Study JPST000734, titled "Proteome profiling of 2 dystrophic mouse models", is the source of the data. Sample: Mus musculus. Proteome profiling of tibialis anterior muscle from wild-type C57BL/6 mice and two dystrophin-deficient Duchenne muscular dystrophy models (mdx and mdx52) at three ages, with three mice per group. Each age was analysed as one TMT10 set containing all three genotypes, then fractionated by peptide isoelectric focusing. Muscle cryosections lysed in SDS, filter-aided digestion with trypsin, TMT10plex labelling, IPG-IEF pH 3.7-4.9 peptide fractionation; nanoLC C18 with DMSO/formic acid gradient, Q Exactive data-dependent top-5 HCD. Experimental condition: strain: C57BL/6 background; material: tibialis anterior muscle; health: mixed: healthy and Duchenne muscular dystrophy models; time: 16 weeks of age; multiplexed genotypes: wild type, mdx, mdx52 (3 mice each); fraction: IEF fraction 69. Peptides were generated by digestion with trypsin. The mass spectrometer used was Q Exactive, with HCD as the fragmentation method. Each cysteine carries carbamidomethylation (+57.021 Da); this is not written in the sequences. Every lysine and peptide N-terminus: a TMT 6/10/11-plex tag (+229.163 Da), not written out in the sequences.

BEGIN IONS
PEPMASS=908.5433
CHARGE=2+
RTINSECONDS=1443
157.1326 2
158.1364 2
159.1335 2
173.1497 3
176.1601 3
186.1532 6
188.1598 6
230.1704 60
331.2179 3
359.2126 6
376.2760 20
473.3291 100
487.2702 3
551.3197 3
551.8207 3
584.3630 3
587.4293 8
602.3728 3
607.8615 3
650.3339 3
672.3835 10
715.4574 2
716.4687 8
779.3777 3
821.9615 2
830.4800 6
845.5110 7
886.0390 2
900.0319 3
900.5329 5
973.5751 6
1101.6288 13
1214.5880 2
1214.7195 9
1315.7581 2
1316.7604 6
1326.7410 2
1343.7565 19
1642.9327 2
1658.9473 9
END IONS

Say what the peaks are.
y1 376.2760 | y2 473.3291 | y3 602.3728 | y4 715.4574 | b1 587.4293 | b2 716.4687 | b3 845.5110 | b4 973.5751 | b5 1101.6288 | b5(2+) 551.3197 | b6 1214.7195 | b6(2+) 607.8615 | b7 1343.7565 | b7(2+) 672.3835 | y3-H2O 584.3630 | b7-NH3 1326.7410 | a7 1315.7581 | p-NH3(2+) 900.0319 | tag ion 230.1704 | b5(2+) 13C 551.8207 | p-NH3(2+) 13C 900.5329

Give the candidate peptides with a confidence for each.
- KEEQQLEPK (prob. 0.99)

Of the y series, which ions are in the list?
y1, y2, y3 and y4.

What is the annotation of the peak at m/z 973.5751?
The peak at m/z 973.5751 is assigned to b4, which represents the first 4 residues (KEEQ), charge 1+.

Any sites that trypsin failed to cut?
Missed cleavages: 1; C-terminal to K1.

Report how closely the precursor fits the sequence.
The calculated m/z is 908.5428, so the error is +0.5 ppm.